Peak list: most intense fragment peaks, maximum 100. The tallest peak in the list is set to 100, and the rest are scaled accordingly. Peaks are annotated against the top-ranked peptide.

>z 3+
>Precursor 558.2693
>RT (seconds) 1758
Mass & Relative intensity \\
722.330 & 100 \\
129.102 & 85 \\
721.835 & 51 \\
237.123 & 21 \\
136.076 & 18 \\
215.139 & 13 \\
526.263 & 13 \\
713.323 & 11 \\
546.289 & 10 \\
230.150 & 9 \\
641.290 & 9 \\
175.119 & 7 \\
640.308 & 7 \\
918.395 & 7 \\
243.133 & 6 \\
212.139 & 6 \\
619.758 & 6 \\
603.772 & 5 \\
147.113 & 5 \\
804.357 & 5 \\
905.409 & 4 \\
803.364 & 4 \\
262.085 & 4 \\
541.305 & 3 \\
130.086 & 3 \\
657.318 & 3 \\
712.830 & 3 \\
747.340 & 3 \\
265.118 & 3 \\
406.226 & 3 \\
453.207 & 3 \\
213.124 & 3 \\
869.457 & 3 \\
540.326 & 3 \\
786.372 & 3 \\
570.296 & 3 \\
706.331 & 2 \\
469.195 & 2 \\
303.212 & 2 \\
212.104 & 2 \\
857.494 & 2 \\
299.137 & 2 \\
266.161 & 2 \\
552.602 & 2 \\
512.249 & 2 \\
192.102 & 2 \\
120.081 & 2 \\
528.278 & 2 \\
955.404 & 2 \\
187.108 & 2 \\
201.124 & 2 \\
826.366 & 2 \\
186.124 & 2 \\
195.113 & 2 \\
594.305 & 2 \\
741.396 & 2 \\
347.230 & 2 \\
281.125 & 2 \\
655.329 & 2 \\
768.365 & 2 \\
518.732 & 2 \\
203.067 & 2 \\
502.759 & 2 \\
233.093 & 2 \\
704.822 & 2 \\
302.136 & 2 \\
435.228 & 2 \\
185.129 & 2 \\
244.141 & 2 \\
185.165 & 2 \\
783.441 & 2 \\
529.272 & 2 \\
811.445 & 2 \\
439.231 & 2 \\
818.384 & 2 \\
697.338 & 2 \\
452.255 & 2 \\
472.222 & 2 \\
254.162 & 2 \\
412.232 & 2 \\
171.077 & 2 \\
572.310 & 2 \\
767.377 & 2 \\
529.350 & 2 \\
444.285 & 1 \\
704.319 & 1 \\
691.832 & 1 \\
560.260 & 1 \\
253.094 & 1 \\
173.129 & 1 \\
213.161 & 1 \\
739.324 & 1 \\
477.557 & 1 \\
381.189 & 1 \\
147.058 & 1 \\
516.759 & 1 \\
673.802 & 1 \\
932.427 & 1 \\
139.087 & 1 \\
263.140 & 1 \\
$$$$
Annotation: 136.08 [Imm-Y] | 175.12 [y1] | 212.14 [b2-H2O] | 213.12 [b2-NH3] | 230.15 [b2] | 435.23 [b7²⁺] | 439.23 [y3] | 512.25 [PREE internal] | 516.76 [b8²⁺] | 526.26 [y4] | 552.60 [p-NH3³⁺] | 640.31 [PREEQ internal] | 641.29 [y5] | 673.80 [y10²⁺] | 713.32 [y11-H2O²⁺] | 722.33 [y11²⁺] | 741.40 [b6] | 786.37 [y12²⁺] | 803.36 [PREEQY internal] | 804.36 [y6] | 869.46 [b7]
Peptide: TKPREEQYN(deam)STYR (99%)
Molecular formula: C71H109N21O26; Intensity explained: 38%; Backbone bonds with an ion: 9 of 12; Precursor neutral mass: 1671.786 Da; Residues whose order the peaks leave open: R4-E6, T11-Y12

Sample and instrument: The sample is from Homo sapiens. The sample: material: serum antibodies; clinical group: pemphigus; extract: desmoglein affinity-purified (bound) fraction; method: LC-MS/MS, Q Exactive Plus. Digestion enzyme: trypsin. Fragment ions were generated by HCD.